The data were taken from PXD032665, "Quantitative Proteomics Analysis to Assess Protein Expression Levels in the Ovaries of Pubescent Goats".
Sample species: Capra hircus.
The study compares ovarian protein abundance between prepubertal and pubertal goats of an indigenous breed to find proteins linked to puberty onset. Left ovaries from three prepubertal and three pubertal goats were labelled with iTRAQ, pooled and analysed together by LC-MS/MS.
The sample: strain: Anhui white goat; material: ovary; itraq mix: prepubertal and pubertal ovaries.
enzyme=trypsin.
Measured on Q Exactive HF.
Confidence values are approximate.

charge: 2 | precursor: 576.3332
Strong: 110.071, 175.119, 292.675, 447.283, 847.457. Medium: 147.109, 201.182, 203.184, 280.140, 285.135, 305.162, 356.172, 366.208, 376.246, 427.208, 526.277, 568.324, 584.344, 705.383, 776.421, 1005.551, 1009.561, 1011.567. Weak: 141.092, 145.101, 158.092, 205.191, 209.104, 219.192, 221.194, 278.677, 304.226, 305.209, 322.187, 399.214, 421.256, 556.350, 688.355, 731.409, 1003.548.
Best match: (itraq8)-AAHFVFR (99%)
Modified residues: an iTRAQ 8-plex tag on the N-terminus; Calculated mass: 1150.6554 Da; Precursor mass error: -3.1 ppm; Intensity explained: 50%; Backbone bonds with an ion: 6 of 6; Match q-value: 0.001
Peak identities: 110.07 -> imm H, 175.12 -> y1, 447.28 -> b2, 376.25 -> b1, 584.34 -> b3, 776.42 -> y6, 356.17 -> AHF internal, 568.32 -> y4, 705.38 -> y5, 366.21 -> b4^2, 285.14 -> HF internal, 305.16 -> y2-NH3, 322.19 -> y2, 209.10 -> AH internal, 421.26 -> y3, 556.35 -> a3, 688.36 -> y5-NH3, 731.41 -> b4, 158.09 -> y1-NH3